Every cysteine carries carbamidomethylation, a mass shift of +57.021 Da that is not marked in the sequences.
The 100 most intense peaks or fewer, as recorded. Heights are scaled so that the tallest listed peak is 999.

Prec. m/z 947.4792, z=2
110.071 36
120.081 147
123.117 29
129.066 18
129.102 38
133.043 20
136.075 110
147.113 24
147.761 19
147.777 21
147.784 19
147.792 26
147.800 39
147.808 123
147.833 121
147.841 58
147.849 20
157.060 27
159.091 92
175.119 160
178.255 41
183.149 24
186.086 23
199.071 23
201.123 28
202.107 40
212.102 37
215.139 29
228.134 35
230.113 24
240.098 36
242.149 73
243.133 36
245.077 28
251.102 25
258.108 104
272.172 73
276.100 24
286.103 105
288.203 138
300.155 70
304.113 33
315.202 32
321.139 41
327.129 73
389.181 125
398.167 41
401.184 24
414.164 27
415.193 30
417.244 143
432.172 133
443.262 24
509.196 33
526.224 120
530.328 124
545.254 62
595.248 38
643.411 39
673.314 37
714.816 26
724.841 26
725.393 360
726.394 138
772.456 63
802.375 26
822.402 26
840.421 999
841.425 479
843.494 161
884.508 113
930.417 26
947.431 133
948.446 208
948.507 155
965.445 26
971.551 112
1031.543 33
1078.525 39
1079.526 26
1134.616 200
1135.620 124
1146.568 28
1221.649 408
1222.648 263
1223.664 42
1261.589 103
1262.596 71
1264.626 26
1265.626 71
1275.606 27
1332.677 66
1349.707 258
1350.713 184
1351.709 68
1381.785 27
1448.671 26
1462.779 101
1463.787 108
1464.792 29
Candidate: SSEQLQSYQAEIIELR
Conf.: near certain
Alternative assignments: none close
Elemental formula: C81H132N22O30; Explained intensity: 38%; Cleavages seen: 13 of 15; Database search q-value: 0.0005; Neutral mass: 1892.944 Da
Fragment annotation: 136.075 (Y immonium), 157.060 (b2-H2O), 175.119 (y1), 286.103 (b3-H2O), 288.203 (y2), 304.113 (b3), 414.164 (b4-H2O), 417.244 (y3), 432.172 (b4), 530.328 (y4), 545.254 (b5), 643.411 (y5), 673.314 (b6), 772.456 (y6), 843.494 (y7), 971.551 (y8), 1134.616 (y9), 1135.620 (y9 isotope), 1221.649 (y10), 1222.648 (y10 isotope), 1332.677 (y11-NH3), 1349.707 (y11), 1350.713 (y11 isotope), 1351.709 (y11 2nd isotope), 1462.779 (y12), 1463.787 (y12 isotope), 1464.792 (y12 2nd isotope)

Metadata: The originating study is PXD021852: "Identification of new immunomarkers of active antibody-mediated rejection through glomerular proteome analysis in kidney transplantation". The biological material was derived from Homo sapiens. Conditions of this sample: material: laser-microdissected glomeruli from FFPE kidney allograft biopsy. Protein digestion was performed with trypsin. Instrument for these spectra: Orbitrap Fusion Lumos.